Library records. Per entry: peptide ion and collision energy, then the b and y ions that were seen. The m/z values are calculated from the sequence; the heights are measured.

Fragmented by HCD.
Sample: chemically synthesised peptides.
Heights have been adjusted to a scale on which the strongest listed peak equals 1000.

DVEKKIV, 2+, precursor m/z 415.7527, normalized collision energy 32
616.403 (1000) (y5)
215.103 (969) (b2)
118.086 (892) (y1)
359.265 (785) (y3)
600.335 (692) (b5)
487.360 (584) (y4)
358.239 (523) (y6 2+)
713.419 (446) (b6)
357.213 (292) (b6 2+)
231.170 (246) (y2)
344.145 (246) (b3)
308.705 (138) (y5 2+)
472.240 (123) (b4)
715.471 (31) (y6)

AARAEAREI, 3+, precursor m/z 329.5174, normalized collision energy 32
458.254 (1000) (y8 2+)
488.283 (310) (y4)
688.362 (250) (y6)
428.225 (240) (b8 2+)
422.735 (170) (y7 2+)
299.183 (130) (b3)
499.262 (110) (b5)
617.325 (100) (y5)
132.102 (70) (y1)
363.704 (70) (b7 2+)
417.246 (60) (y3)
143.081 (30) (b2)
370.220 (30) (b4)
150.095 (20) (b3 2+)
570.299 (20) (b6)
261.145 (10) (y2)

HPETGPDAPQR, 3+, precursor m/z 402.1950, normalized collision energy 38
400.230 (1000) (y3)
235.119 (630) (b2)
471.267 (490) (y4)
175.119 (480) (y1)
522.231 (440) (b5)
303.178 (370) (y2)
200.619 (290) (y3 2+)
586.294 (250) (y5)
734.310 (70) (b7)
364.162 (60) (b3)
465.209 (50) (b4)
310.145 (40) (b6 2+)
342.177 (20) (y6 2+)
683.347 (20) (y6)

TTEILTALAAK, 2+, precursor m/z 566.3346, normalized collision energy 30
687.440 (1000) (y7)
929.567 (890) (y9)
800.524 (640) (y8)
574.356 (610) (y6)
203.103 (520) (b2)
332.145 (440) (b3)
147.113 (220) (y1)
473.308 (210) (y5)
445.229 (160) (b4)
289.187 (130) (y3)
402.271 (110) (y4)
218.150 (100) (y2)
1030.614 (70) (y10)
344.224 (40) (y7 2+)
558.313 (20) (b5)
659.361 (20) (b6)

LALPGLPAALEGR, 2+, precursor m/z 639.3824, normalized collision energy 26
490.780 (1000) (y10 2+)
980.552 (500) (y10)
713.394 (420) (y7)
547.322 (300) (y11 2+)
185.128 (180) (b2)
565.371 (110) (b6)
298.213 (100) (b3)
883.500 (60) (y9)
452.287 (40) (b5)
357.201 (30) (y7 2+)
232.140 (20) (y2)
545.304 (20) (y5)
826.478 (20) (y8)
1093.636 (10) (y11)

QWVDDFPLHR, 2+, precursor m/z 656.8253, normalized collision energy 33
669.383 (1000) (y5)
899.437 (850) (y7)
522.315 (840) (y4)
998.505 (770) (y8)
784.410 (440) (y6)
175.119 (370) (y1)
312.178 (170) (y2)
315.145 (160) (b2)
425.262 (90) (y3)
414.214 (70) (b3)
450.222 (60) (y7 2+)
499.756 (60) (y8 2+)
1184.585 (60) (y9)
335.195 (50) (y5 2+)
392.709 (30) (y6 2+)
592.796 (20) (y9 2+)

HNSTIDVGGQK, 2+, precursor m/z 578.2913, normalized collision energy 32
252.109 (1000) (b2)
1018.516 (800) (y10)
904.473 (780) (y9)
488.283 (660) (y5)
389.214 (490) (y4)
668.300 (410) (b6)
603.310 (260) (y6)
147.113 (200) (y1)
817.441 (190) (y8)
332.193 (170) (y3)
716.394 (140) (y7)
767.368 (140) (b7)
339.141 (90) (b3)
553.273 (90) (b5)
881.411 (90) (b9)
1009.470 (80) (b10)
275.171 (70) (y2)
440.189 (60) (b4)
824.390 (60) (b8)
412.698 (50) (b8 2+)
334.654 (20) (b6 2+)
384.188 (20) (b7 2+)
441.209 (20) (b9 2+)

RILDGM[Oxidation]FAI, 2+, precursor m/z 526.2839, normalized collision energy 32
702.360 (1000) (b6)
849.429 (460) (b7)
555.325 (310) (b5)
351.684 (230) (b6 2+)
920.466 (170) (b8)
132.102 (140) (y1)
203.139 (120) (y2)
498.303 (100) (b4)
383.277 (30) (b3)
425.218 (30) (b7 2+)
278.166 (20) (b5 2+)
350.207 (20) (y3)
460.737 (10) (b8 2+)

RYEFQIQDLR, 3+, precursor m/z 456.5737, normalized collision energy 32
288.203 (1000) (y2)
449.214 (770) (b3)
531.289 (660) (y4)
596.283 (550) (b4)
724.341 (540) (b5)
644.373 (420) (y5)
403.230 (280) (y3)
175.119 (170) (y1)
320.172 (100) (b2)
837.425 (30) (b6)
322.690 (20) (y5 2+)
772.431 (20) (y6)
266.148 (10) (y4 2+)
298.645 (10) (b4 2+)

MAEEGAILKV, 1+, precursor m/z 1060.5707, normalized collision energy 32
589.229 (1000) (b6)
702.313 (530) (b7)
246.181 (260) (y2)
332.127 (170) (b3)
359.265 (160) (y3)
518.192 (160) (b5)
472.349 (140) (y4)
461.170 (130) (b4)
600.408 (130) (y6)
815.397 (130) (b8)
203.085 (90) (b2)
729.451 (90) (y7)
543.386 (50) (y5)
858.493 (50) (y8)
943.492 (40) (b9)
929.530 (30) (y9)

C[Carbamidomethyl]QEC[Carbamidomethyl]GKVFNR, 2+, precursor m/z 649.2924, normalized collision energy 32
1009.488 (1000) (y8)
880.446 (720) (y7)
289.096 (550) (b2)
720.415 (520) (y6)
436.230 (500) (y3)
535.299 (410) (y4)
418.139 (340) (b3)
175.119 (220) (y1)
440.727 (150) (y7 2+)
289.162 (130) (y2)
569.277 (120) (y9 2+)
663.394 (110) (y5)
505.248 (70) (y8 2+)
862.355 (70) (b7)
578.170 (60) (b4)
763.286 (60) (b6)

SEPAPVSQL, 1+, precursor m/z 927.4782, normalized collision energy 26
543.314 (1000) (y5)
711.404 (870) (y7)
581.293 (120) (b6)
796.384 (110) (b8)
347.193 (70) (y3)
668.325 (70) (b7)
385.172 (60) (b4)
314.135 (30) (b3)
482.225 (30) (b5)
614.351 (30) (y6)
217.082 (10) (b2)
260.160 (10) (y2)

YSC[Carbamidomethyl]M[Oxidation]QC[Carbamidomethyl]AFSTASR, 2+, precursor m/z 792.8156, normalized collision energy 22
667.768 (1000) (y11 2+)
521.268 (520) (y5)
899.404 (310) (y8)
711.284 (280) (y12 2+)
434.236 (250) (y4)
739.373 (250) (y7)
1027.463 (220) (y9)
262.151 (210) (y2)
333.188 (210) (y3)
1064.363 (200) (b8)
1174.498 (160) (y10)
668.336 (140) (y6)
686.227 (140) (b5)
917.295 (130) (b7)
175.119 (100) (y1)
558.169 (100) (b4)
846.258 (90) (b6)
1151.396 (50) (b9)
411.133 (40) (b3)
1323.480 (40) (b11)
587.753 (30) (y10 2+)